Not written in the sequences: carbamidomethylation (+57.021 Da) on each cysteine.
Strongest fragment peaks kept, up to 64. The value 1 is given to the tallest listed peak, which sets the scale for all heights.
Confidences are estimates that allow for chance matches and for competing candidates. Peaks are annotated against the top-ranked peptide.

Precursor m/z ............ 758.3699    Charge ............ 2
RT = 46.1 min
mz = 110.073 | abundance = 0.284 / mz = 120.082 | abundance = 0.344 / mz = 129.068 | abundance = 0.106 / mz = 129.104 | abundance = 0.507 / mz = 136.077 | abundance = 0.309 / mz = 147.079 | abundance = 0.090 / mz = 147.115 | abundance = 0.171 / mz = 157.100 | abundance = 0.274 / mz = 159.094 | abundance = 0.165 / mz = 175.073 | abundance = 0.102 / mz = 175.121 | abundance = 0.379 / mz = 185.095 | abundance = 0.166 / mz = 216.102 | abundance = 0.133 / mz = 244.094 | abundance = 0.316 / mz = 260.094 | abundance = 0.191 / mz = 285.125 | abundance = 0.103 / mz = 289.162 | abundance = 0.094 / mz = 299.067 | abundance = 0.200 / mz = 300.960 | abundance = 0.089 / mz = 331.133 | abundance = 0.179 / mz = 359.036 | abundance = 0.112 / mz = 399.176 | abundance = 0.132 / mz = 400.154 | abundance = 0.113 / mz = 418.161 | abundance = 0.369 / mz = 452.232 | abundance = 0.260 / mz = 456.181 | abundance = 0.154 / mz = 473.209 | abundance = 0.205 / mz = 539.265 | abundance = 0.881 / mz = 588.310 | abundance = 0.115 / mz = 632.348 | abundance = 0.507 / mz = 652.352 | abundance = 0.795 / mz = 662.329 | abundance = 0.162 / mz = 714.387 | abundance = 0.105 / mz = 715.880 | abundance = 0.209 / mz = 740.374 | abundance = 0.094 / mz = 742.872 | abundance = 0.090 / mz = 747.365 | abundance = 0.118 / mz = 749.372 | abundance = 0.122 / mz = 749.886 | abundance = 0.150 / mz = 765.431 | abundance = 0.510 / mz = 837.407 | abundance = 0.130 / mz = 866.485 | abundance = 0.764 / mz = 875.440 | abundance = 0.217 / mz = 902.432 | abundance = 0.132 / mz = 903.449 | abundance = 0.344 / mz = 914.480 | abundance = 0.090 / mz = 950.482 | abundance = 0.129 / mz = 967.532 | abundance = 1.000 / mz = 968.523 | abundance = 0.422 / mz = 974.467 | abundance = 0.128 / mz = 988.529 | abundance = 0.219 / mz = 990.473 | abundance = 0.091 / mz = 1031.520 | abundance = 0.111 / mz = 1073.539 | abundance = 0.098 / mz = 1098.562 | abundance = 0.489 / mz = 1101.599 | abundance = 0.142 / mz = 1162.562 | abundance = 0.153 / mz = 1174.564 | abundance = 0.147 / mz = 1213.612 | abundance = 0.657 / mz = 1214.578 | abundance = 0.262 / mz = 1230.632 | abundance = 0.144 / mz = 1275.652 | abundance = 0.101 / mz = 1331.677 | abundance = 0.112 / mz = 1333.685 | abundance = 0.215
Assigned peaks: 136.077 is imm. Y; 147.079 is a2; 175.073 is b2; 175.121 is y1; 216.102 is int. SQ; 244.094 is int. QD; 285.125 is b3-H2O; 289.162 is y2; 400.154 is b4-H2O; 418.161 is b4; 452.232 is y3; 539.265 is y4; 652.352 is y5; 662.329 is y11-H2O^2; 749.372 is precursor-H2O^2; 765.431 is y6; 866.485 is y7; 967.532 is y8; 1098.562 is y9; 1213.612 is y10
Potential peptides:
* SSQDMTTLLSYNR (0.99)
Molecular formula: C62H102N18O24S
Monoisotopic mass: 1514.7035 Da
Error: +14.3 ppm
Cleavages seen: 11 of 12
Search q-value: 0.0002
Organism: Homo sapiens
Specificity: one end was not made by the enzyme
Order not shown by the fragments: none

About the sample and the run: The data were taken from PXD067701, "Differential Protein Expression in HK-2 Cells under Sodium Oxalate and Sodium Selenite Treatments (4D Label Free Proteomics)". The sample derives from Homo sapiens. Experimental condition: strain: HK-2; material: cells; treatment: sodium oxalate. Digestion protease: trypsin. Run on Q Exactive, fragmented with HCD.